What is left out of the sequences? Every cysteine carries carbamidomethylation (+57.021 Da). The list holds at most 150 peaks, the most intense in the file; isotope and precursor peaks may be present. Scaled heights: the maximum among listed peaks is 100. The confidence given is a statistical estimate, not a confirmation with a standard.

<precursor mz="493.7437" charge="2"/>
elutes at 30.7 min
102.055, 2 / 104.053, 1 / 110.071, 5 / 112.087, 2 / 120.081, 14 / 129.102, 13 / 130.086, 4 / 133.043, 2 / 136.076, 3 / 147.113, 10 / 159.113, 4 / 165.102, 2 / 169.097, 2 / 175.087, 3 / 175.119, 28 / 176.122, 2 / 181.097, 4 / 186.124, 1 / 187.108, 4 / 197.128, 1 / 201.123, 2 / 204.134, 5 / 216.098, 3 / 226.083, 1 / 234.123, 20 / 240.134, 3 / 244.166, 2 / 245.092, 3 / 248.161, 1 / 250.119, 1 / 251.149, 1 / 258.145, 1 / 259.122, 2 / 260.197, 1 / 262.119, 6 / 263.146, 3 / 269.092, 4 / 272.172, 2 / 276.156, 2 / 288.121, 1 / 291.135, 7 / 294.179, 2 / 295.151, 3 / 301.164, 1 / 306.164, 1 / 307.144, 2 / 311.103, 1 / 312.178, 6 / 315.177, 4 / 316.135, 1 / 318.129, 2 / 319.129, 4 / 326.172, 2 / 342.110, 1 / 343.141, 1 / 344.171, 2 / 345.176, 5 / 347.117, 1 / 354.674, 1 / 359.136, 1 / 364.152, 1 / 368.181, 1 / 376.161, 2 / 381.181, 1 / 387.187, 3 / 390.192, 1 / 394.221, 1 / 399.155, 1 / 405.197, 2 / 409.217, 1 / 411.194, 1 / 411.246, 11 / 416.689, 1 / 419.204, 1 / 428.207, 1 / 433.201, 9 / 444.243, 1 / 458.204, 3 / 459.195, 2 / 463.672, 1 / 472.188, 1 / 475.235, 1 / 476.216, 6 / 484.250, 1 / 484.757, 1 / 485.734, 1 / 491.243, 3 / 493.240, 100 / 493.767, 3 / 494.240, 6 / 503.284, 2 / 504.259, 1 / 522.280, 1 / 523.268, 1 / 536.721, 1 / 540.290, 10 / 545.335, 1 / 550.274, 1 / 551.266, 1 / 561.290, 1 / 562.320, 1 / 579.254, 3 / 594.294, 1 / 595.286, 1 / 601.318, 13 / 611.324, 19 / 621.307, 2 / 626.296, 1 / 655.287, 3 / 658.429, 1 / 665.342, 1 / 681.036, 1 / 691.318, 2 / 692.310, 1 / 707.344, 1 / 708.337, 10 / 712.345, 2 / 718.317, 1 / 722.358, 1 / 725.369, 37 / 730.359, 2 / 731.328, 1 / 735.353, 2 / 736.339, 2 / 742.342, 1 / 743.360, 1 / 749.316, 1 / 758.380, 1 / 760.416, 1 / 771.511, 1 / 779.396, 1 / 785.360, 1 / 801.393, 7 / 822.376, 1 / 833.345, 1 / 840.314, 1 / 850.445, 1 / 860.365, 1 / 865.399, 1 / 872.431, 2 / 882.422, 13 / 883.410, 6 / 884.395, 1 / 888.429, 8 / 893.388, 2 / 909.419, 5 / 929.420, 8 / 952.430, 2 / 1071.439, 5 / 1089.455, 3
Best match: NFNAEVHR
Match probability: 99%
Next best: none found
Mods: none | Formula: C42H63N15O13 | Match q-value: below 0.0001 | From protein: Large ribosomal subunit protein uL18 (g.16871, A0A1B6FEB1)
Fragment assignments: 102.055 [imm. E] | 110.071 [imm. H] | 112.087 [imm. R-NH3] | 120.081 [imm. F] | 175.119 [y(1)] | 176.122 [y(1) iso1] | 234.123 [a(2)] | 245.092 [b(2)-NH3] | 262.119 [b(2)] | 295.151 [y(2)-NH3] | 306.164 [y(5) 2+] | 312.178 [y(2)] | 354.674 [y(6)-NH3 2+] | 359.136 [b(3)-NH3] | 376.161 [b(3)] | 394.221 [y(3)-NH3] | 411.246 [y(3)] | 428.207 [y(7)-NH3 2+] | 522.280 [y(4)-H2O] | 540.290 [y(4)] | 594.294 [y(5)-NH3] | 611.324 [y(5)] | 708.337 [y(6)-NH3] | 725.369 [y(6)] | 872.431 [y(7)]

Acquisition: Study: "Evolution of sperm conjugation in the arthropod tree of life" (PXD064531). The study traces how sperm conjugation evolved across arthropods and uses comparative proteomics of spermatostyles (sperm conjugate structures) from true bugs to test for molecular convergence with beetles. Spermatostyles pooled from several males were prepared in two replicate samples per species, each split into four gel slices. Conditions of this sample: organism: Cuerna striata; material: spermatostyles (pooled from several males); extract: SDS-PAGE gel slice, in-gel tryptic digest; fraction: gel slice 3. Peptides were generated by digestion with trypsin. Source instrument: Orbitrap Fusion Lumos.